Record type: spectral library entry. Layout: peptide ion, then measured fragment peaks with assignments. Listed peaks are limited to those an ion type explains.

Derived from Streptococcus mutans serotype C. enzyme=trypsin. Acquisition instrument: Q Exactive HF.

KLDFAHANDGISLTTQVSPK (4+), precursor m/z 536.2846
760.420 / 1.000 y7
659.370 / 0.978 y6
244.165 / 0.926 y2
331.197 / 0.832 y3
626.309 / 0.467 b12-18^2
558.324 / 0.456 y5
430.269 / 0.379 y4
591.799 / 0.296 b11^2
1069.507 / 0.289 b10
541.299 / 0.271 y5-17
506.746 / 0.263 b9^2
635.315 / 0.263 b12^2
526.743 / 0.223 b10-17^2
941.479 / 0.219 b18-17^2
Posterior probability: 99%